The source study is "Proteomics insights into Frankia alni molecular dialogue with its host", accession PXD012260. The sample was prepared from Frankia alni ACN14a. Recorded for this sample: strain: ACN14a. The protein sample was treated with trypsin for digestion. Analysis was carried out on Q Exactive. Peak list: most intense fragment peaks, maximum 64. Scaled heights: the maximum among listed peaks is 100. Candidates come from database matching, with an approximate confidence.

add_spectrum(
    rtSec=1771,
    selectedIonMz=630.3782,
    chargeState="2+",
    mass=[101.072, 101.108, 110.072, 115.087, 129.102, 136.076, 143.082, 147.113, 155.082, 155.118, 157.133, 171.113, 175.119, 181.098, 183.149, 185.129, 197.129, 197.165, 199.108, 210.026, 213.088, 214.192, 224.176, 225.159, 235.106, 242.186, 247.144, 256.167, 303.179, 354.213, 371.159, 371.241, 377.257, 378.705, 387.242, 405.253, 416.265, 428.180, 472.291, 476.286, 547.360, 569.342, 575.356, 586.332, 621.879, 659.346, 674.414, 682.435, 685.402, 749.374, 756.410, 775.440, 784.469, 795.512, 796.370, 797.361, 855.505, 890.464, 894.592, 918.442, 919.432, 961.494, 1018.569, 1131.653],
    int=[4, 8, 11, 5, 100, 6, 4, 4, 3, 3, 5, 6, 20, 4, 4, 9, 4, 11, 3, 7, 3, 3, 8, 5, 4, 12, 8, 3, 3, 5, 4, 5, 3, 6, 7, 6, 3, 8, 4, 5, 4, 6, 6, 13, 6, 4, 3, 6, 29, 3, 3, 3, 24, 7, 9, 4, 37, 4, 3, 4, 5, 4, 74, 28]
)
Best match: KLYAVVNTPVR - 99%
Chemical formula: C58H98N16O15 | Theoretical neutral mass: 1258.7398 Da | Mass error: +1.7 ppm | Matched intensity: 54% | Source protein: Hypothetical membrane protein (FRAAL3918, Q0RIV4) | Residues: 110-120 | Measured neutral mass: 1258.742 Da | Residues whose order the peaks leave open: P9-V10
Explained peaks: 175.119 y1 | 371.241 y3 | 472.291 y4 | 586.332 y5 | 685.402 y6 | 784.469 y7 | 855.505 y8 | 1018.569 y9 | 1131.653 y10 | 242.186 b2 | 405.253 b3 | 476.286 b4 | 575.356 b5 | 354.213 y3-NH3 | 224.176 b2-H2O | 225.159 b2-NH3 | 387.242 b3-H2O | 101.108 a1 | 214.192 a2 | 377.257 a3 | 547.360 a5 | 171.113 internal-AV | 181.098 internal-TP-H2O | 197.129 internal-PV | 199.108 internal-TP | 235.106 internal-YA | 136.076 immonium Y